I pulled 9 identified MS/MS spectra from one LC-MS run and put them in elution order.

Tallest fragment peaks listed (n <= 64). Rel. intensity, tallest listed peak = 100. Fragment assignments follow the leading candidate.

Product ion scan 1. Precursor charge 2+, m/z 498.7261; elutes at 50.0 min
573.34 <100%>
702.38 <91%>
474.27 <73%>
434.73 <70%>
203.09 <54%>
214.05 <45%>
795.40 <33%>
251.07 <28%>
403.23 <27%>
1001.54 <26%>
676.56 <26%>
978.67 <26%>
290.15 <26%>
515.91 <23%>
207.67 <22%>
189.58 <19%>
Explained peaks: 290.15 is y2 +DR | 403.23 is y3 +I | 474.27 is y4 +A | 573.34 is y5 +V | 702.38 is y6 +E
Possible peptides:
1) M(ox)M(ox)EVAIDR [99%]
Mods: oxidation on M1 and oxidation on M2 | Elemental formula: C39H69N11O15S2 | Explained intensity: 46%

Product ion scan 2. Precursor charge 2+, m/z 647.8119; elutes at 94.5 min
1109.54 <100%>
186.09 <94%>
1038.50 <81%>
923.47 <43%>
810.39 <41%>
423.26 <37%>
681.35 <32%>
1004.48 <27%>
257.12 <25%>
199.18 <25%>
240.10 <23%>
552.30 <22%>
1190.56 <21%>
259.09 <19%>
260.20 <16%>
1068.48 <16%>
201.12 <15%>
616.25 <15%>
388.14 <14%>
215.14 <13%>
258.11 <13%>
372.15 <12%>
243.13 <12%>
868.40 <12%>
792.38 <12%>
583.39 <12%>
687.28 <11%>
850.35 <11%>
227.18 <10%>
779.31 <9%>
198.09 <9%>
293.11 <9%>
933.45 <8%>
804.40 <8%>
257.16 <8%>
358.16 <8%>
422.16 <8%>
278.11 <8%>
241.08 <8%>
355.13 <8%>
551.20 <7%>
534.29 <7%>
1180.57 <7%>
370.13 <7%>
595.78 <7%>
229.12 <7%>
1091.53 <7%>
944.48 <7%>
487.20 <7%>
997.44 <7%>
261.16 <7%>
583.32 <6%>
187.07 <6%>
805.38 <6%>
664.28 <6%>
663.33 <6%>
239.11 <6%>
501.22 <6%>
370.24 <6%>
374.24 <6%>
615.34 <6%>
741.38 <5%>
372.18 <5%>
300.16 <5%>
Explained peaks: 260.20 is y2 +LK | 423.26 is y3 +Y | 552.30 is y4 +E | 681.35 is y5 +E | 810.39 is y6 +E | 923.47 is y7 +L | 1038.50 is y8 +D | 1109.54 is y9 +A | 1180.57 is y10 +A | 186.09 is b2 +NA | 257.12 is b3 +A | 372.15 is b4 +D | 534.29 is y4-H2O | 663.33 is y5-H2O | 792.38 is y6-H2O | 1091.53 is y9-H2O | 239.11 is b3-H2O | 240.10 is b3-NH3 | 355.13 is b4-NH3 | 187.07 is internal AD | 201.12 is internal DL-CO | 215.14 is internal LE-CO | 229.12 is internal DL | 241.08 is internal EE-H2O | 243.13 is internal LE | 258.11 is internal AAD | 259.09 is internal EE | 293.11 is internal EY | 300.16 is internal ADL | 358.16 is internal DLE | 370.13 is internal EEE-H2O | 372.18 is internal LEE | 388.14 is internal EEE | 422.16 is internal EEY | 487.20 is internal DLEE | 501.22 is internal LEEE | 551.20 is internal EEEY
Possible peptides:
1) NAADLEEEYLK [99%]
Mods: none | Elemental formula: C56H87N13O22 | Explained intensity: 73%

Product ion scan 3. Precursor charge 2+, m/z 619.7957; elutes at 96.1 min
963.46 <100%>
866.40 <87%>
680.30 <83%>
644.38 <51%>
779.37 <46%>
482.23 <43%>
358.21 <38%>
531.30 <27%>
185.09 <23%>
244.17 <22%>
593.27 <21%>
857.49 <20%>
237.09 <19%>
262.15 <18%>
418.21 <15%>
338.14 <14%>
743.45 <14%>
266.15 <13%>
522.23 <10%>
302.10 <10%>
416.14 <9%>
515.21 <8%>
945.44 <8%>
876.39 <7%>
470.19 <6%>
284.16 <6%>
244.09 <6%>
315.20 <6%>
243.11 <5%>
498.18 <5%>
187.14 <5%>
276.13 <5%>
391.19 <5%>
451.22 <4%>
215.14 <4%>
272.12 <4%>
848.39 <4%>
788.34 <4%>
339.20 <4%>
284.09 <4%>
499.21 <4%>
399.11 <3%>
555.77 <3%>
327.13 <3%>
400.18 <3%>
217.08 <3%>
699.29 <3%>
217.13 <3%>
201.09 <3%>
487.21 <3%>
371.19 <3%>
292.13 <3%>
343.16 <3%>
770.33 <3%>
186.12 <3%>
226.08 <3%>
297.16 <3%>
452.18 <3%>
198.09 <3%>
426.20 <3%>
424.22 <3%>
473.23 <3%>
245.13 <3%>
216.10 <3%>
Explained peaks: 262.15 is y2 +SR | 391.19 is y3 +E | 522.23 is y4 +M | 593.27 is y5 +A | 680.30 is y6 +S | 779.37 is y7 +V | 866.40 is y8 +S | 963.46 is y9 +P | 482.23 is y9²⁺ | 555.77 is y10²⁺ +F | 276.13 is b3 +AGF | 848.39 is b9 | 245.13 is y2-NH3 | 945.44 is y9-H2O | 473.23 is y9-H2O²⁺ | 185.09 is internal PS | 217.08 is internal ES | 266.15 is internal PSV-H2O | 284.16 is internal PSV | 371.19 is internal PSVS
Possible peptides:
1) AGFPSVSAMESR [99%]
Mods: none | Elemental formula: C52H83N15O18S | Explained intensity: 57%
Likely also present: GASETAEAAITAM(ox)/2 at m/z 619.78, with 216.10 is b3 | 237.09 is y2 | 338.14 is y3 | 451.22 is y4 | 788.34 is b9

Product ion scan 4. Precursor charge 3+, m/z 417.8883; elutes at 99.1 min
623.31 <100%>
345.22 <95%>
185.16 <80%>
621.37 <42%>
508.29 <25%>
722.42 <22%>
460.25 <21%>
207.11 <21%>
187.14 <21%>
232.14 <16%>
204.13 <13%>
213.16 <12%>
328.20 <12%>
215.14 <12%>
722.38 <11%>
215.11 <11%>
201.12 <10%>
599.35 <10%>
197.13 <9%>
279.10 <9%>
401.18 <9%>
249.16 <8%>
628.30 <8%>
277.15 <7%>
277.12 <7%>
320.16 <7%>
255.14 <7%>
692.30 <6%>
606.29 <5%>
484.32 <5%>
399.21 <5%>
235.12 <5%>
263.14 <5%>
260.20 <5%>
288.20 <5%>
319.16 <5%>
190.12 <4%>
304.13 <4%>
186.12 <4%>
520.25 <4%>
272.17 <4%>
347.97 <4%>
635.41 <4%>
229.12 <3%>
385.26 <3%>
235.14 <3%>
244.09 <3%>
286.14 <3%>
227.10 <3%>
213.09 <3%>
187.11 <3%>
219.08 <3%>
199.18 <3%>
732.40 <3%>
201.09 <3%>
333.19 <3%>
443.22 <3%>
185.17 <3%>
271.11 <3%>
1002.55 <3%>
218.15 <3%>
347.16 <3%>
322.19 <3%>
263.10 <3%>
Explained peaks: 232.14 is y2 +GR | 333.19 is y3 +T | 692.30 is y6 +PM(ox)D | 520.25 is y9²⁺ +IPH | 213.16 is b2 +VL | 215.11 is y2-NH3 | 628.30 is y6-CH4SO | 185.16 is a2
Possible peptides:
1) VLIPHPM(ox)DTGR [90%]
Mods: oxidation on M7 | Elemental formula: C54H90N16O16S | Explained intensity: 19%
Likely also present: ITLYIGR/2 at m/z 418.26, with 215.14 is b2 | 345.22 is y3 | 508.29 is y4 | 621.37 is y5 | 722.42 is y6

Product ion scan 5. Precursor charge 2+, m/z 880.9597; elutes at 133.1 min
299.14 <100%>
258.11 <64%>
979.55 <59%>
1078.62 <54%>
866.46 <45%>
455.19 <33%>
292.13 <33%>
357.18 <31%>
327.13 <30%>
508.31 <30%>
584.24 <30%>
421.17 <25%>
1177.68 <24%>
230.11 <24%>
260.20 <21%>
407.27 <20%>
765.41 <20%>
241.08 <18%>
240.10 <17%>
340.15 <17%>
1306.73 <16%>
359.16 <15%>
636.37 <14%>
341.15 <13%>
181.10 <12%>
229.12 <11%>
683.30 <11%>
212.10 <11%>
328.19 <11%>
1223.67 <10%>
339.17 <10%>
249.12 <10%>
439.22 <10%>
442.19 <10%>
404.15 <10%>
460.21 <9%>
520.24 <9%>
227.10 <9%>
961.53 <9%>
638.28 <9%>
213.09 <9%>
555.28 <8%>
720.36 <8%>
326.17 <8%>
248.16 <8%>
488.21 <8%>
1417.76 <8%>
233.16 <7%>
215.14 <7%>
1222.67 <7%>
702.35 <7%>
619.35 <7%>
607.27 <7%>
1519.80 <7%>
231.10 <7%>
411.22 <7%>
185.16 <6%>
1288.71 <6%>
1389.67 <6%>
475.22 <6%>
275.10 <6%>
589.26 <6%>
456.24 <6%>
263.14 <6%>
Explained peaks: 260.20 is y2 +IK | 407.27 is y3 +F | 508.31 is y4 +T | 636.37 is y5 +Q | 765.41 is y6 +E | 866.46 is y7 +T | 979.55 is y8 +L | 1078.62 is y9 +V | 1177.68 is y10 +V | 1306.73 is y11 +E | 327.13 is b2 +YY | 455.19 is b3 +Q | 584.24 is b4 +E | 683.30 is b5 +V | 961.53 is y8-H2O | 1288.71 is y11-H2O | 1417.76 is y12-NH3 | 299.14 is a2 | 212.10 is internal QT-H2O | 213.09 is internal TE-H2O | 215.14 is internal LT | 229.12 is internal EV | 230.11 is internal QT | 231.10 is internal TE | 240.10 is internal QE-H2O | 249.12 is internal TF | 258.11 is internal QE | 292.13 is internal YQ | 328.19 is internal EVV | 339.17 is internal QEV-H2O | 341.15 is internal TEQ-H2O | 357.18 is internal QEV | 359.16 is internal TEQ | 421.17 is internal YQE | 456.24 is internal QEVV | 460.21 is internal TEQT | 520.24 is internal YQEV
Possible peptides:
1) YYQEVVLTEQTFIK [99%]
Mods: none | Elemental formula: C83H125N17O25 | Explained intensity: 79%

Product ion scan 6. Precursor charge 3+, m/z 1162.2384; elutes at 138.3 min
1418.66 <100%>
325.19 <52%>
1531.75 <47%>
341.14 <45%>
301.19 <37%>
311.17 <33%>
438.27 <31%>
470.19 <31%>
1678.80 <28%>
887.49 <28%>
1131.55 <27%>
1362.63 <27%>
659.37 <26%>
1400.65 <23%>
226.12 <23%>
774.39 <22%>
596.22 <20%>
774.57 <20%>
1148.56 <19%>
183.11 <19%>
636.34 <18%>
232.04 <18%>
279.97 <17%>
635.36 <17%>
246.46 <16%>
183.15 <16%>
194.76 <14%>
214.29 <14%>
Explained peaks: 301.19 is y3 +GPK | 659.37 is y6 +ETK | 774.39 is y7 +D | 887.49 is y8 +L | 1131.55 is y10 +ED | 1418.66 is y13 +GTE | 1531.75 is y14 +L | 1678.80 is y15 +M(ox) | 1400.65 is y13-H2O | 183.11 is b2-H2O | 311.17 is b3-H2O | 635.36 is b6-H2O | 636.34 is b6-NH3 | 226.12 is internal QP | 325.19 is internal PLN | 341.14 is internal PQD | 438.27 is internal PLNI | 470.19 is internal PQDE
Possible peptides:
1) LSQPLNISNASPQDEVIM(ox)LGTEEDLDETKGPK [90%]
Mods: oxidation on M18 | Elemental formula: C147H242N38O57S | Explained intensity: 77%

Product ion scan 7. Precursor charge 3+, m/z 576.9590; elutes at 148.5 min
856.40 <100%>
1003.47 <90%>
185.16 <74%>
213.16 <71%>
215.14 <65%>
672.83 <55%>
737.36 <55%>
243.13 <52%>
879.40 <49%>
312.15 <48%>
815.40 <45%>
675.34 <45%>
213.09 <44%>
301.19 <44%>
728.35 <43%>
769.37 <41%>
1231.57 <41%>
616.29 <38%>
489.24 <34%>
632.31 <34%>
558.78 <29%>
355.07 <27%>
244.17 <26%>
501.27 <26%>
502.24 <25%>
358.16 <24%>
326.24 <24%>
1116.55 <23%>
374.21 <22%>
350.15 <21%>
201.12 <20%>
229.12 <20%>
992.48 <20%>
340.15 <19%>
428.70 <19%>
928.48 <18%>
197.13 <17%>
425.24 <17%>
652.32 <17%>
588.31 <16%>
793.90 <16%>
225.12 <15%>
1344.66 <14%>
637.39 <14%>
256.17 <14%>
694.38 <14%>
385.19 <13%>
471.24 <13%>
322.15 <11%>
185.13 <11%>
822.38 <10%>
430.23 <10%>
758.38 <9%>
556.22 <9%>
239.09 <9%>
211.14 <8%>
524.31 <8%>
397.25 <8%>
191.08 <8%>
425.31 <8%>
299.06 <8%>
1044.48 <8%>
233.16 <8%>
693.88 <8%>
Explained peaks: 244.17 is y2 +PK | 301.19 is y3 +G | 430.23 is y4 +E | 501.27 is y5 +A | 632.31 is y6 +M | 769.37 is y7 +H | 385.19 is y7²⁺ | 856.40 is y8 +S | 428.70 is y8²⁺ | 1003.47 is y9 +F | 502.24 is y9²⁺ | 1116.55 is y10 +L | 558.78 is y10²⁺ | 1231.57 is y11 +D | 616.29 is y11²⁺ | 1344.66 is y12 +L | 672.83 is y12²⁺ | 737.36 is y13²⁺ +E | 793.90 is y14²⁺ +I | 256.17 is b3 +AAI | 728.35 is y13-H2O²⁺ | 185.13 is internal AI | 201.12 is internal LD-CO | 215.14 is internal IE-CO | 225.12 is internal IE-H2O | 229.12 is internal LD | 243.13 is internal IE | 340.15 is internal ELD-H2O | 358.16 is internal ELD | 471.24 is internal IELD
Possible peptides:
1) AAIELDLFSHMAEGPK [99%]
Mods: none | Elemental formula: C77H121N19O24S | Explained intensity: 57%

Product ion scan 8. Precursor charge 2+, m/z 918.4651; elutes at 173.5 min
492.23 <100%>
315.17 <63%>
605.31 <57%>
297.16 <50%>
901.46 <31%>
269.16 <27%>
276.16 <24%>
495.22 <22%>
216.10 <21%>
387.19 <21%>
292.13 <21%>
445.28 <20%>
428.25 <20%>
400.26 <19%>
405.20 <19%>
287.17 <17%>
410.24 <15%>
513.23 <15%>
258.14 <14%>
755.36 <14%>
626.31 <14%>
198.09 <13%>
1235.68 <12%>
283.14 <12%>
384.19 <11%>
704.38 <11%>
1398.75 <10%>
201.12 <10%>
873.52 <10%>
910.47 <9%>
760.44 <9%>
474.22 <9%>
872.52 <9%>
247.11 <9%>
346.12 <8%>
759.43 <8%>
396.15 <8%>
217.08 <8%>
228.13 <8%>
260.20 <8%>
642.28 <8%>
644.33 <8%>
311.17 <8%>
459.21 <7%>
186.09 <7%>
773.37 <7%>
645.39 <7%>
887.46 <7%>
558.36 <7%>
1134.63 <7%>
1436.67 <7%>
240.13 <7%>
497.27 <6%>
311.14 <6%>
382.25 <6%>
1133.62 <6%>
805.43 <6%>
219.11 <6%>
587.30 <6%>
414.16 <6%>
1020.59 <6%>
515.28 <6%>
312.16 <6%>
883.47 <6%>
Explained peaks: 260.20 is y2 +IK | 445.28 is y4 +GQ | 558.36 is y5 +I | 645.39 is y6 +S | 759.43 is y7 +N | 872.52 is y8 +L | 292.13 is b3 +AGY | 428.25 is y4-NH3 | 873.52 is y8+i
Possible peptides:
1) AGYFYTNFLNSIGQIK [90%]
Mods: none | Elemental formula: C87H126N20O24 | Explained intensity: 12%

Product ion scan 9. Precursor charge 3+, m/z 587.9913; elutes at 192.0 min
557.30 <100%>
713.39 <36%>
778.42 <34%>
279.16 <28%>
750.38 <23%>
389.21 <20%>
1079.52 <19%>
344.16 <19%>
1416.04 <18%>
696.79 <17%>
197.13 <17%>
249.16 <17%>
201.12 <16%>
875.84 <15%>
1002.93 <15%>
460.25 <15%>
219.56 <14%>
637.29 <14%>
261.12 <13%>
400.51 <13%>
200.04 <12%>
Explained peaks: 389.21 is y4 | 460.25 is y5 +A | 557.30 is y6 +P | 279.16 is y6²⁺ | 713.39 is y8 +GV | 201.12 is b2 +VT | 197.13 is internal VP | 261.12 is internal PY | 637.29 is internal PYTFGA
Possible peptides:
1) VTPYTFGALVGVPAGNAK [90%]
Mods: none | Elemental formula: C82H128N20O23 | Explained intensity: 54%

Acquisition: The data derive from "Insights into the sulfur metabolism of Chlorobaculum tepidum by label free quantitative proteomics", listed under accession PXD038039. The biological material was derived from Chlorobaculum tepidum TLS. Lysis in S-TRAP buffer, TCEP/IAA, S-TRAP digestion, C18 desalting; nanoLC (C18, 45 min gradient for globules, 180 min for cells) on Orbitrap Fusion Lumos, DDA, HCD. Conditions of this sample: material: whole cell lysate; time: 20 hours post incubation. The peptides result from digestion with trypsin. These are HCD spectra.